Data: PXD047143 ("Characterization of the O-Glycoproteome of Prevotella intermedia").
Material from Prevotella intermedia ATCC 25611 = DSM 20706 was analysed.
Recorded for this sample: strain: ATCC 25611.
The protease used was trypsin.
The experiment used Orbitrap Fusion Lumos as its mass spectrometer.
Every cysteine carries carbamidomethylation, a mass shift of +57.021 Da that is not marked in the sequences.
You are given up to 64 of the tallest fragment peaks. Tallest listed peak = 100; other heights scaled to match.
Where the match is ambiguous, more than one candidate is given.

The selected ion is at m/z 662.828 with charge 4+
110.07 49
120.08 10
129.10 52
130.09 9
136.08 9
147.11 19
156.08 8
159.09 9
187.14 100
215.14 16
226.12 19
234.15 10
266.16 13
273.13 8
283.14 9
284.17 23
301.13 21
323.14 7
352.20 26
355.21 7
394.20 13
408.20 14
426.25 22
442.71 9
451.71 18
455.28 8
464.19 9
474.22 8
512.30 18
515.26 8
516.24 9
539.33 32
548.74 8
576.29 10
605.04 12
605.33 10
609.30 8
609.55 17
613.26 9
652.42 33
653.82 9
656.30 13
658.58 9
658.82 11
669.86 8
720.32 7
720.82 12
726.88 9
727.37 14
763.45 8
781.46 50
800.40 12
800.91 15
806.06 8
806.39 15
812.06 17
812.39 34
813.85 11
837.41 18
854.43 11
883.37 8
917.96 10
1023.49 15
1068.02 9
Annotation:
187.14  a2
129.10  y1-H2O
781.46  y7
110.07  immonium H
812.39  y20^3+i
652.42  y6
539.33  y5
352.20  b3
284.17  y2
426.25  y4
301.13  internal-HY
147.11  y1
451.71  b7^2
512.30  y9^2
812.06  y20^3
609.55  y20^4+i
215.14  b2
800.91  y14^2+i
727.37  y13^2+i
408.20  b6^2
266.16  y2-H2O
720.82  b11^2+i
800.40  y14^2
658.82  precursor-NH3^4+i
120.08  immonium F
605.33  y11^2
658.58  precursor-NH3^4
130.09  y1-NH3
516.24  b8-H2O^2
136.08  immonium Y
464.19  internal-HYY
726.88  y13^2
442.71  b7-H2O^2
273.13  internal-HY-CO
609.30  y20^4
669.86  y12^2
515.26  b4
763.45  y7-H2O
455.28  y8^2
720.32  b11^2
355.21  y3
Matches:
#1 TIHYYHSFFNEADNKEIIAAHK [50%]
#2 TIHYYHSFFNEADNKELIAAHK [50%]
Neutral mass: 2647.283 Da